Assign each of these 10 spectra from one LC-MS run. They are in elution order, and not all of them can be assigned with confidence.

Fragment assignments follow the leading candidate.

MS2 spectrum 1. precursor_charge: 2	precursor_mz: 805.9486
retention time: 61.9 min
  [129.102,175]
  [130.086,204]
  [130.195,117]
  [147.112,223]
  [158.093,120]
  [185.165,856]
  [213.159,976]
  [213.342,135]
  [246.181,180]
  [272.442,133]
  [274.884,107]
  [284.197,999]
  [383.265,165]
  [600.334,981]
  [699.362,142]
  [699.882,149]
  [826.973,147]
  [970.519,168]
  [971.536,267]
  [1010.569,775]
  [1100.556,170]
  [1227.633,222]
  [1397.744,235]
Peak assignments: {"129.102": "y1-H2O", "130.086": "y1-NH3", "147.112": "y1", "185.165": "a2", "213.159": "b2", "246.181": "y2", "284.197": "b3", "383.265": "b4", "600.334": "y5", "1010.569": "b10", "1227.633": "y11", "1397.744": "y13"}
First choice: VIAVAADVRDPEQVK selected as M+1
Confidence: confident
Alternatives: none found
Explained intensity: 78% | Bonds covered: 6 of 14 | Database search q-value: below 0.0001

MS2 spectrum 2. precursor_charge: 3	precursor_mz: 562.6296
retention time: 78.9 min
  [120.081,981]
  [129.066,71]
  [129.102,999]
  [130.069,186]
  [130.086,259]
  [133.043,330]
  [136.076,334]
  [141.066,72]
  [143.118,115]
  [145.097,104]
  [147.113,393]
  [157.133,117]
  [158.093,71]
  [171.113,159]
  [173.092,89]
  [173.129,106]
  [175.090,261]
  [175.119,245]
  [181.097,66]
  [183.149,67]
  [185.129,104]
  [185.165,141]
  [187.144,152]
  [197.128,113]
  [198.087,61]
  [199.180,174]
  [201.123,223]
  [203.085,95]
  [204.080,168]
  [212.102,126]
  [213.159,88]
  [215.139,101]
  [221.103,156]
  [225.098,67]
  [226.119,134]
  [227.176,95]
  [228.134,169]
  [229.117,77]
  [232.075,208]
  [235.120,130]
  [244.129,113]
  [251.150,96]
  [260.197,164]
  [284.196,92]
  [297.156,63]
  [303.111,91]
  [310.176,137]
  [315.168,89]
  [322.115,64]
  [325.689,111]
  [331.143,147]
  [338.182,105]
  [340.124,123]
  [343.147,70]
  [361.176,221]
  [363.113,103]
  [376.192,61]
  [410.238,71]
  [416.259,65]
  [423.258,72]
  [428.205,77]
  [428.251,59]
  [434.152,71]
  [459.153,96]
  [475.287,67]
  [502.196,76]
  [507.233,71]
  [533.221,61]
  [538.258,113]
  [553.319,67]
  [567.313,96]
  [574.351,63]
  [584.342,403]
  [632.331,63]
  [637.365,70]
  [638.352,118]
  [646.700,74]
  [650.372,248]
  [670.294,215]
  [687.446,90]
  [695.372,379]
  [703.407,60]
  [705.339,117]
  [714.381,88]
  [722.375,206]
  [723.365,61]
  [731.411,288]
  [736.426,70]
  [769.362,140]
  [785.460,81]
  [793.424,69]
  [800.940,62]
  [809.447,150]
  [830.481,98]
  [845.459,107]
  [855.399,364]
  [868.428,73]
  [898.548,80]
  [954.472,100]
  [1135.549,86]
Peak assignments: {"120.081": "imm. F", "129.102": "y1-H2O", "130.086": "y1-NH3", "133.043": "imm. C(cam)", "136.076": "imm. Y", "147.113": "y1", "310.176": "y2", "423.258": "y3", "428.205": "y8^2", "567.313": "b5-NH3", "584.342": "b5", "638.352": "y6", "695.372": "y7", "714.381": "b6-NH3", "731.411": "b6", "830.481": "b7", "855.399": "y8", "954.472": "y9"}
First choice: KIENVFVC[Carbamidomethyl]GGSALYK selected as M+1
Confidence: confident
Alternatives: none found
Explained intensity: 38% | Bonds covered: 8 of 14 | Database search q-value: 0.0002

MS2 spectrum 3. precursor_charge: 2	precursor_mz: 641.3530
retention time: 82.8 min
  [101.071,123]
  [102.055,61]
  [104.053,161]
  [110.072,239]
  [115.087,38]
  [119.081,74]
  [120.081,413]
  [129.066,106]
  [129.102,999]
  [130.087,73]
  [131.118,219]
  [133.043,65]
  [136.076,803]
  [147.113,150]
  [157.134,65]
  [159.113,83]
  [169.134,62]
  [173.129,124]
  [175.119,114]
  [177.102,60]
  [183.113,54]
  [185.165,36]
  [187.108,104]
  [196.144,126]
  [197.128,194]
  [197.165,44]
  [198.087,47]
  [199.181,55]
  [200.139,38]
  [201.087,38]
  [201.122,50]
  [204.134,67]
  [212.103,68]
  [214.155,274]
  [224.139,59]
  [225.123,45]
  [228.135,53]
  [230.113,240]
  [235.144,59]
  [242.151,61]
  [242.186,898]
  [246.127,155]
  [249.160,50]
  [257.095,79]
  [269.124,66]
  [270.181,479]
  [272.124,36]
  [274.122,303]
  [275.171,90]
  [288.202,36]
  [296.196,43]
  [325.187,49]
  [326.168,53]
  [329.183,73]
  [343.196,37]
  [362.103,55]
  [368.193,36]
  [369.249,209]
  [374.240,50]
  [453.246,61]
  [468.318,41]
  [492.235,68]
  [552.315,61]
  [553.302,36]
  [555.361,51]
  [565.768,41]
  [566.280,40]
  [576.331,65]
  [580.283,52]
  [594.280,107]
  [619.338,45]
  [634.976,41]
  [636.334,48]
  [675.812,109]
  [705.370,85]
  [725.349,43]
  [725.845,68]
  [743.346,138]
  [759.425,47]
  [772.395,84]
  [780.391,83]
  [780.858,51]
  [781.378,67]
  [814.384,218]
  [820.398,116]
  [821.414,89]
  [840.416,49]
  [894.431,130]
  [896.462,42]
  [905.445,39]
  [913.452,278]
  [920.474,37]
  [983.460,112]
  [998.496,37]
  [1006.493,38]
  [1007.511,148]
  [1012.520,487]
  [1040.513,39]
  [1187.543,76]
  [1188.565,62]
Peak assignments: {"129.102": "a1", "136.076": "imm. Y", "175.119": "y1", "242.186": "a2", "270.181": "b2", "369.249": "b3", "468.318": "b4", "580.283": "y5", "743.346": "y6", "814.384": "y7", "913.452": "y8", "1012.520": "y9"}
First choice: [Carbamidomethyl]-VIVVAYANYGR
Confidence: tentative
Alternatives: none found

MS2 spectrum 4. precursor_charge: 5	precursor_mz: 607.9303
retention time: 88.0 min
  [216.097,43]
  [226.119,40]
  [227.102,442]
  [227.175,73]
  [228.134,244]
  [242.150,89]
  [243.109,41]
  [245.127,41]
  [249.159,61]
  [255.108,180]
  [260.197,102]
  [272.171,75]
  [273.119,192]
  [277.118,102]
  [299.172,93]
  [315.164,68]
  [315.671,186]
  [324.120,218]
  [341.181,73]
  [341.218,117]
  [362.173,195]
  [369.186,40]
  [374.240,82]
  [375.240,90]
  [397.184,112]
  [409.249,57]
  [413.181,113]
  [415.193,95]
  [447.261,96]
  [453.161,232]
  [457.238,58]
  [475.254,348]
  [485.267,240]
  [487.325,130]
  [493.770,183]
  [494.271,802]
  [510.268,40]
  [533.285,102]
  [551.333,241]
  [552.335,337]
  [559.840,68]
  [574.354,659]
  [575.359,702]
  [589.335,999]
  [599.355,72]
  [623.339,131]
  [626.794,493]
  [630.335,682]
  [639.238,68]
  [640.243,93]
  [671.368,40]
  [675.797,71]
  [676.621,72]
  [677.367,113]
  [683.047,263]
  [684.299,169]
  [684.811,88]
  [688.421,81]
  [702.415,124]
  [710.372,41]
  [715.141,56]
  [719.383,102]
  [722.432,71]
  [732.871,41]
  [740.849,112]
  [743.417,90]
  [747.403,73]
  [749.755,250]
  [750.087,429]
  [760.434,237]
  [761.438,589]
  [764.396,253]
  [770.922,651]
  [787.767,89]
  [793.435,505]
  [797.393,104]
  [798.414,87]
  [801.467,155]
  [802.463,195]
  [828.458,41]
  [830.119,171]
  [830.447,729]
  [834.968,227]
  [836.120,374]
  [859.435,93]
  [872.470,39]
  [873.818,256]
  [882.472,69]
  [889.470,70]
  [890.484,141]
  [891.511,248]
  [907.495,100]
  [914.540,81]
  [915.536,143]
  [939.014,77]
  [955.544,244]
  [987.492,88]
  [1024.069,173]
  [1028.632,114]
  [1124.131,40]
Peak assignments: {"243.109": "AGN internal", "255.108": "GNT-H2O internal", "272.171": "y2", "273.119": "GNT internal", "315.671": "y5^2", "369.186": "y3-NH3", "397.184": "b5-H2O", "415.193": "b5", "447.261": "GYII internal", "457.238": "NTLQ internal", "510.268": "b6-H2O", "533.285": "y4", "630.335": "y5", "683.047": "y18^3", "743.417": "y6", "747.403": "b14^2", "749.755": "y20^3", "750.087": "y20^3 M+1", "770.922": "y14^2", "793.435": "y21^3", "834.968": "y15^2", "836.120": "y22^3", "873.818": "y23^3", "891.511": "y16^2", "907.495": "y24^3", "955.544": "y17^2", "987.492": "b10", "1024.069": "y18^2", "1124.131": "y20^2"}
First choice: AAGNTLQMSIHQLKPGRPGGYIIPFNPR selected as M+2
Confidence: confident
Alternatives: none found
Explained intensity: 32% | Bonds covered: 14 of 27 | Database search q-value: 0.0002 | Protein: ADP-ribosylhydrolase ARH1 (NEMVEDRAFT_v1g173734, A7SS50) | Location: 98-125 | Protein's organism: Nematostella vectensis

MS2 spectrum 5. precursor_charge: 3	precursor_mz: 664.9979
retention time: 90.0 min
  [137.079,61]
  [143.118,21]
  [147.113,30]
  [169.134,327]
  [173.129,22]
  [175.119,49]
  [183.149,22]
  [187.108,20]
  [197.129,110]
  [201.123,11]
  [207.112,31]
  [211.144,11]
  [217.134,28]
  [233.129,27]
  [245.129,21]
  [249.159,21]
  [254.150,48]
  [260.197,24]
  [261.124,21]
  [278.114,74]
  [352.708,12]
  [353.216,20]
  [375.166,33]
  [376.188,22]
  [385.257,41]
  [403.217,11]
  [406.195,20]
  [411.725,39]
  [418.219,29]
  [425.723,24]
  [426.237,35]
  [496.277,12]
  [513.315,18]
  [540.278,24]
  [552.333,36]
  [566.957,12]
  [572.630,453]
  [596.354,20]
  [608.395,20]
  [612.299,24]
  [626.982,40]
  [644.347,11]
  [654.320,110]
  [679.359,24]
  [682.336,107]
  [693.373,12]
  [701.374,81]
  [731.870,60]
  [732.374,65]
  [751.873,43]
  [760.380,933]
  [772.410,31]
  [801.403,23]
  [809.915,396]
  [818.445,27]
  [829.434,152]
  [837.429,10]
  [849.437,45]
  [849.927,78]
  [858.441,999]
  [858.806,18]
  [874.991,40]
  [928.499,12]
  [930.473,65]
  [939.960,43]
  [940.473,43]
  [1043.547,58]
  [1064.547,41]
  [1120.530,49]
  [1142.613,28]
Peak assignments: {"169.134": "PV-CO internal", "175.119": "y1", "187.108": "VS internal", "197.129": "PV internal", "217.134": "PF-CO internal", "233.129": "YP-CO internal", "245.129": "PF internal", "254.150": "PVG internal", "261.124": "YP internal", "278.114": "b2", "353.216": "PVGV internal", "375.166": "b3", "418.219": "y3", "540.278": "y14^3", "572.630": "y15^3", "596.354": "PVGVSR internal", "612.299": "y5", "626.982": "y16^3", "682.336": "y11^2", "731.870": "y12^2", "732.374": "y12^2 M+1", "751.873": "y13-NH3^2", "760.380": "y13^2", "801.403": "y14-NH3^2", "809.915": "y14^2", "849.437": "y15-H2O^2", "849.927": "y15-NH3^2", "858.441": "y15^2", "1120.530": "y9"}
First choice: [Carbamyl]-AYPVGVSRPFTYGHWGR
Confidence: leaning
Alternatives: none found

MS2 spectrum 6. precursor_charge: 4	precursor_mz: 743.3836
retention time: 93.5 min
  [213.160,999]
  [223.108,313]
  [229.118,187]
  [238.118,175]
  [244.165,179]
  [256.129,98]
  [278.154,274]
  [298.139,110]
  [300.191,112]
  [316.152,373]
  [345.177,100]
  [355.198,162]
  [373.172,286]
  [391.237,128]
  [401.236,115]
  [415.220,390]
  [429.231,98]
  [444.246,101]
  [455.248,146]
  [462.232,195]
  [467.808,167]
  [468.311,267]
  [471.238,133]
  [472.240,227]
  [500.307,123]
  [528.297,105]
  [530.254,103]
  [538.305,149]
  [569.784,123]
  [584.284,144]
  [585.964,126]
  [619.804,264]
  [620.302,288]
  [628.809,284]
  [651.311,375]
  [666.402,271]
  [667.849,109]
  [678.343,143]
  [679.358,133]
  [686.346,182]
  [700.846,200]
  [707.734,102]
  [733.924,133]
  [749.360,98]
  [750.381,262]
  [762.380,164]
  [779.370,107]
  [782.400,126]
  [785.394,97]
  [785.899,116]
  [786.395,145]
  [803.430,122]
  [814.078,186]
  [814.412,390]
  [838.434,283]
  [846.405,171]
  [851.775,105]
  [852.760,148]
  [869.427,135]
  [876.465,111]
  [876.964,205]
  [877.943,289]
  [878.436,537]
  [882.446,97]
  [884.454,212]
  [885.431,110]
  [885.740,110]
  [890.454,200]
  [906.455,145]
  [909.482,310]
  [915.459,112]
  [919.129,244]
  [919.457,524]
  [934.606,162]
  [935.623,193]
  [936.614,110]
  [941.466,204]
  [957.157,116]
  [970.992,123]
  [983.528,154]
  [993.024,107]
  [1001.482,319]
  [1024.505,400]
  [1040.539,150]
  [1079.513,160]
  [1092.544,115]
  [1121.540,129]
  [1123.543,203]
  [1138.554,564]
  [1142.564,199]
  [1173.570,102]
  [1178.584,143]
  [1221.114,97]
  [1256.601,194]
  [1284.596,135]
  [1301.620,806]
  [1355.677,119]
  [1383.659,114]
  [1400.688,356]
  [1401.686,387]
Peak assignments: {"213.160": "b2", "238.118": "PSA-H2O internal", "256.129": "PSA internal", "278.154": "y2", "298.139": "LSD-H2O internal", "300.191": "b3", "316.152": "LSD internal", "345.177": "TDK internal", "355.198": "PSAV internal", "373.172": "SDIG internal", "391.237": "y3", "415.220": "b4", "429.231": "LSDI internal", "444.246": "VTDK internal", "455.248": "y8^2", "500.307": "a5", "528.297": "b5", "538.305": "y4", "569.784": "y10^2", "651.311": "y11^2", "666.402": "y5", "700.846": "y12^2", "750.381": "y13^2", "785.899": "y14^2", "786.395": "y14^2 M+1", "814.078": "y23^3", "814.412": "y23^3 M+1", "851.775": "y24^3", "869.427": "y16-NH3^2", "877.943": "y16^2", "882.446": "b9-H2O", "909.482": "y8", "919.129": "y26^3", "919.457": "y26^3 M+1", "1024.505": "y9", "1121.540": "y10-NH3", "1138.554": "y10", "1142.564": "y21^2", "1284.596": "y11-NH3", "1301.620": "y11", "1383.659": "y12-NH3", "1400.688": "y12", "1401.686": "y12 M+1"}
First choice: VLSDIGVTDKANPSAVVYNDAGDKFLMK selected as M+3
Confidence: leaning
Alternatives: VLSDIGVTDKAN[Deamidated]PSAVVYNDAGDKFLMK selected as M+2 (doubtful)
A deamidated peptide is hard to tell from a heavier isotope of the unmodified one.
Protein: Protein disulfide-isomerase (NEMVEDRAFT_v1g218982, A7SXD7) | Location: 299-326 | Protein's organism: Nematostella vectensis

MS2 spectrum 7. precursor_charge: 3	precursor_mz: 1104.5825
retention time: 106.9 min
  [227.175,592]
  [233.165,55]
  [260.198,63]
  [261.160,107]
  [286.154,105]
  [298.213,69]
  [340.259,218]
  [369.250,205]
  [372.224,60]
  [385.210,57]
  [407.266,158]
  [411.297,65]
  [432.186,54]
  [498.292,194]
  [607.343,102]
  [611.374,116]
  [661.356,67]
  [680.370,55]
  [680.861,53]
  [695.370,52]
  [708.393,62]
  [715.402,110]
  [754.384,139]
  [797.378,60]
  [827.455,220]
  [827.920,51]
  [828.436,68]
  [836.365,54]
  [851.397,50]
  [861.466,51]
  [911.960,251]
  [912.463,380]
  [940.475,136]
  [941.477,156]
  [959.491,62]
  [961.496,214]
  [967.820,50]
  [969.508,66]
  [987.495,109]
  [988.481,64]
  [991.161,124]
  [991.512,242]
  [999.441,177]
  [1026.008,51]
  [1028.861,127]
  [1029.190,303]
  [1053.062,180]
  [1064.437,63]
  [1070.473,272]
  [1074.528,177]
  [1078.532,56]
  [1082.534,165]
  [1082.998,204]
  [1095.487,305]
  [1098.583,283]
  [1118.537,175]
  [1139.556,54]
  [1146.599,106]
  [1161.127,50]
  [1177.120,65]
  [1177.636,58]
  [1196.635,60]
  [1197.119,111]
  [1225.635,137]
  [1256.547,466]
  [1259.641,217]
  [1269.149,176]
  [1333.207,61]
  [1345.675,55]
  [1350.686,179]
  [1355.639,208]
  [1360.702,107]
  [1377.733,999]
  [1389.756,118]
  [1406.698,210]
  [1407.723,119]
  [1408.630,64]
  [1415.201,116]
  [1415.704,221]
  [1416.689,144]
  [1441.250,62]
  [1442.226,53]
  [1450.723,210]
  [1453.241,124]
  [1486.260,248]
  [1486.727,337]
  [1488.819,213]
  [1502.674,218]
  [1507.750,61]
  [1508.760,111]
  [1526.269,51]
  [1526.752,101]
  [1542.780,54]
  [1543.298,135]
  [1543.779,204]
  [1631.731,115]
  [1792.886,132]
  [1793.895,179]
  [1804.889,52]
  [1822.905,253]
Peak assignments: {"227.175": "b2", "260.198": "y2", "298.213": "LIA internal", "340.259": "b3", "369.250": "LIAA internal", "385.210": "IAAE internal", "407.266": "y3", "411.297": "b4", "607.343": "y5", "611.374": "b6", "708.393": "y6", "754.384": "y13^2", "827.920": "y14^2", "828.436": "y7-NH3", "861.466": "b8", "911.960": "y16^2", "912.463": "y16^2 M+1", "941.477": "y8-H2O", "959.491": "y8", "961.496": "y17^2", "991.161": "y27^3", "1026.008": "y18^2", "1028.861": "y28^3", "1029.190": "y28^3 M+1", "1074.528": "y9", "1098.583": "prec-NH3^3", "1146.599": "y20^2", "1197.119": "y21^2", "1225.635": "y22^2", "1259.641": "y11", "1269.149": "y23^2", "1350.686": "y24^2", "1389.756": "b13", "1406.698": "y12", "1415.201": "y25^2", "1415.704": "y25^2 M+1", "1442.226": "y26-NH3^2", "1450.723": "y26^2", "1486.260": "y27^2", "1488.819": "b14", "1507.750": "y13", "1508.760": "y13 M+1", "1526.269": "b28^2", "1542.780": "y28^2", "1804.889": "y16-H2O", "1822.905": "y16"}
First choice: ILIAAEYSGTKIEVPAFTFGKDNHTAEFLK selected as M+1
Confidence: confident
Alternatives: none found
Explained intensity: 48% | Bonds covered: 22 of 29 | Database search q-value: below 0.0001 | Protein: Elongation factor 1-gamma (NEMVEDRAFT_v1g178546, A7RIW1) | Location: 18-47 | Protein's organism: Nematostella vectensis

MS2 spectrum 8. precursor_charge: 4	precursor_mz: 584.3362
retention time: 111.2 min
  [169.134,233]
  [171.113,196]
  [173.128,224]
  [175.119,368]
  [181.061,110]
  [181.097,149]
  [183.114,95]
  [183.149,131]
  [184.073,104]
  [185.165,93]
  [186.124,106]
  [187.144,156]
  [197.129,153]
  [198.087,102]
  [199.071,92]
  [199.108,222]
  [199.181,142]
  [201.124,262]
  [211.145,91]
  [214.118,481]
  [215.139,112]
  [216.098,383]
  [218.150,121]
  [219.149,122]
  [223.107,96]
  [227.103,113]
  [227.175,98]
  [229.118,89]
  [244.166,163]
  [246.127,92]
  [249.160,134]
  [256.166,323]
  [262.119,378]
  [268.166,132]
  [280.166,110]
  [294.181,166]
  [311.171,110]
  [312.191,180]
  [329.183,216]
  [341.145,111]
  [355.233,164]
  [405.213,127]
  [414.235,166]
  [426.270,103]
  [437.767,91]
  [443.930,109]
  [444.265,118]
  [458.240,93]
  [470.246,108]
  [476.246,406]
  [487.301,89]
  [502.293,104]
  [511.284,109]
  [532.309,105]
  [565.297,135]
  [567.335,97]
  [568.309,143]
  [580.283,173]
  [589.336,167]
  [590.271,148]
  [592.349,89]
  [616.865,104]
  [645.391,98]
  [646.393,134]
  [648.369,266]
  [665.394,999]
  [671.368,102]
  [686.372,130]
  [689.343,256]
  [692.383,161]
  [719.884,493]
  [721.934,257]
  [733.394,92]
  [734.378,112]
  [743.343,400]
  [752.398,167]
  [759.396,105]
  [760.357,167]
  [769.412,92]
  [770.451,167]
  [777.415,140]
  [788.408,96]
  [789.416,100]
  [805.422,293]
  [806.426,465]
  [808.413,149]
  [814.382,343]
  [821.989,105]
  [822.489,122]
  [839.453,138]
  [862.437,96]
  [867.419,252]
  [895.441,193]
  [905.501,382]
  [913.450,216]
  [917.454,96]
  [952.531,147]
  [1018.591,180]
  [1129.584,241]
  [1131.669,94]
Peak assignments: {"198.087": "b2-H2O", "199.071": "b2-NH3", "216.098": "b2", "294.181": "LPT-H2O internal", "311.171": "b3-H2O", "312.191": "LPT internal", "329.183": "b3", "405.213": "FKE internal", "443.930": "y11^3", "444.265": "y11^3 M+1", "458.240": "b4-H2O", "476.246": "b4", "616.865": "y10^2", "648.369": "y5", "665.394": "y11^2", "721.934": "y12^2", "759.396": "y6-H2O", "760.357": "b7-H2O", "770.451": "b14-NH3^2", "777.415": "y6", "821.989": "y14^2", "822.489": "y14^2 M+1", "905.501": "y7", "1018.591": "y8", "1131.669": "y9"}
First choice: QSLFSQSLLPTILKEPFKEK selected as M+1
Confidence: confident
Alternatives: none found
Explained intensity: 29% | Bonds covered: 12 of 19 | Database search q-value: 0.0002 | Protein: Protoporphyrinogen oxidase (NEMVEDRAFT_v1g207217, A7S5R2) | Location: 126-145 | Protein's organism: Nematostella vectensis

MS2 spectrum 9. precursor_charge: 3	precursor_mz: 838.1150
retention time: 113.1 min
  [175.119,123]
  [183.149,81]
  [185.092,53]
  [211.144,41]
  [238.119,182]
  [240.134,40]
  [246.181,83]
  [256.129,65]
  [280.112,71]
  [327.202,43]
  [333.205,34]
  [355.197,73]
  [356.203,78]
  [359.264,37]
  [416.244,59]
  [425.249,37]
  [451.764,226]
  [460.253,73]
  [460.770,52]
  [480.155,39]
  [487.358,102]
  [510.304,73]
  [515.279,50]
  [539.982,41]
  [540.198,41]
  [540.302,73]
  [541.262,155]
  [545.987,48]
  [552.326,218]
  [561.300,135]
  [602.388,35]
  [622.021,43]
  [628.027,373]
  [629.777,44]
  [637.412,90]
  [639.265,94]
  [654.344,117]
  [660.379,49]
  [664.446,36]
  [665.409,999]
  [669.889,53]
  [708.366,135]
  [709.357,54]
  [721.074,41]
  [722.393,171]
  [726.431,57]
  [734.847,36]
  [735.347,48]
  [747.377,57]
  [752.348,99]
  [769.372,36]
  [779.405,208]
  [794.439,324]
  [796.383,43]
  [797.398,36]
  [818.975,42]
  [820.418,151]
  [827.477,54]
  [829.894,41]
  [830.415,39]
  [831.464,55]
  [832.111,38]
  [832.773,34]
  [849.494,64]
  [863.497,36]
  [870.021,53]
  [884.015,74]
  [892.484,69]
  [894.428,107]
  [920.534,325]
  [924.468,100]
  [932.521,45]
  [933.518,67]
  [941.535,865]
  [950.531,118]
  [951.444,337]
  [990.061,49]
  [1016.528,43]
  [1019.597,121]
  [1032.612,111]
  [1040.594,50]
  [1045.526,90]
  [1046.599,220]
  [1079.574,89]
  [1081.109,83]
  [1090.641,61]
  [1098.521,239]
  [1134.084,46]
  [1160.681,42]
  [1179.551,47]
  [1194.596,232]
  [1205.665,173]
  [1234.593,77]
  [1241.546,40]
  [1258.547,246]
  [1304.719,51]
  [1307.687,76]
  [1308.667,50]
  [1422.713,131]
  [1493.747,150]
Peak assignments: {"238.119": "PSA-H2O internal", "246.181": "y2", "256.129": "PSA internal", "333.205": "b6^2", "355.197": "PSAV internal", "356.203": "b3", "359.264": "y3", "416.244": "b8-H2O^2", "425.249": "b8^2", "451.764": "b9-H2O^2", "460.770": "b9^2", "487.358": "y4", "510.304": "b10^2", "541.262": "PSAVAD internal", "552.326": "b5", "602.388": "y5", "637.412": "a6", "654.344": "y11^2", "665.409": "b6", "747.377": "y13^2", "832.111": "prec-H2O^3", "849.494": "b8", "863.497": "y7", "920.534": "b9", "924.468": "y17^2", "932.521": "y8-H2O", "950.531": "y8", "1019.597": "b10", "1079.574": "y9", "1090.641": "b11", "1134.084": "b21^2", "1194.596": "y10", "1205.665": "b12", "1307.687": "y11", "1422.713": "y12", "1493.747": "y13"}
First choice: [Carbamyl]-GRVPVIPSAVADLDESNFDKIVK
Confidence: tentative
Alternatives: none found

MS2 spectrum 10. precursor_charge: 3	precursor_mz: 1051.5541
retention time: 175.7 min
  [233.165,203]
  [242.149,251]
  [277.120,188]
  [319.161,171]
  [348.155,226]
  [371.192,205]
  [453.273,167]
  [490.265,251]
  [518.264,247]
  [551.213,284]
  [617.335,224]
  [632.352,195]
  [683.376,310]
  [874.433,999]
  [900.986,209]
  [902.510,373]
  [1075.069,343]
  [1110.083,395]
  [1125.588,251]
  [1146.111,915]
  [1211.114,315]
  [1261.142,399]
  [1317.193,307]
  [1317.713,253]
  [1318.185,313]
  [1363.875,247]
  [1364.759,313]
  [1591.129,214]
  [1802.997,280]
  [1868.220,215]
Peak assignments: {"242.149": "b3", "348.155": "AEF internal", "371.192": "b4", "453.273": "PLEI internal", "490.265": "a5", "518.264": "b5", "551.213": "y4", "874.433": "y7", "1110.083": "y19^2", "1211.114": "y21^2", "1317.193": "y23^2", "1802.997": "y15"}
First choice: GIAEFIVMAADTEPLEILLHLPLLC[Carbamidomethyl]EDK selected as M+2
Confidence: fairly confident
Alternatives: none found
Explained intensity: 42% | Bonds covered: 8 of 27 | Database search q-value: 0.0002 | Protein: Ribosomal protein eL8/eL30/eS12/Gadd45 domain-containing protein (NEMVEDRAFT_v1g170685, A7SHG4) | Location: 49-76 | Protein's organism: Nematostella vectensis

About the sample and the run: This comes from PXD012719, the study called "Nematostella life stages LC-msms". The biological source of the sample is Nematostella vectensis. Digestion enzyme: trypsin. Setup: Q Exactive, HCD.